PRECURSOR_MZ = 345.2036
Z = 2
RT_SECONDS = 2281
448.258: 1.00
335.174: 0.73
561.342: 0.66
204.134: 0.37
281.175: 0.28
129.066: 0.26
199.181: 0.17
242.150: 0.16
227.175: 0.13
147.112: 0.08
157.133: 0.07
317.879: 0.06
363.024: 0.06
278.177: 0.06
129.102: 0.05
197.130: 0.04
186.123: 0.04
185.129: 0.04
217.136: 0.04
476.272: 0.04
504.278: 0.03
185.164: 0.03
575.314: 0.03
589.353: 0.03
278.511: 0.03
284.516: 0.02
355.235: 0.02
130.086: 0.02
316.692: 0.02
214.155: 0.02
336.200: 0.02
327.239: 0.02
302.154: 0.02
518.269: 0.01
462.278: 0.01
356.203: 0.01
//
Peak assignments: 147.112: y1+ +K | 204.134: y2+ +G | 335.174: y3+ +M | 448.258: y4+ +I | 561.342: y5+ +I | 281.175: y5++ | 316.692: y6++ +A | 129.066: b2+ +GA | 242.150: b3+ +I | 355.235: b4+ +I | 129.102: y1-H2O+ | 130.086: y1-NH3+ | 186.123: y2-H2O+ | 214.155: a3+ | 327.239: a4+ | 336.200: parent-H2O++ | 157.133: int AI-CO | 185.129: int AI | 199.181: int II-CO | 227.175: int II | 302.154: int IMG
Assignment: GAIIMGK [almost certain, 99%]
Monoisotopic mass: 688.3942 Da | Precursor error: -2.2 ppm | Matched intensity: 89% | Backbone bonds with an ion: 6 of 6 | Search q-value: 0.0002 | Source protein: Small ribosomal subunit protein uS5 (rps2, O74892) | Protein positions: 126-132 | Residues whose order the peaks leave open: none

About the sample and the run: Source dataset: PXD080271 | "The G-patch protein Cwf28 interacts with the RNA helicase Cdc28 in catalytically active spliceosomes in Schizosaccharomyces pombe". The sample is from Schizosaccharomyces pombe. Conditions of this sample: strain: h- cwf28-TAP::KanMX4; genotype: Cwf28 C-terminally TAP-tagged; material: tandem affinity purification eluate from cells; treatment: bait: Cwf28-TAP; medium: YE + 5S, 32 °C; extract: tandem affinity purification, tryptic digest. Enzyme used for proteolysis: trypsin. Instrument = LTQ Orbitrap Elite; fragmentation = HCD.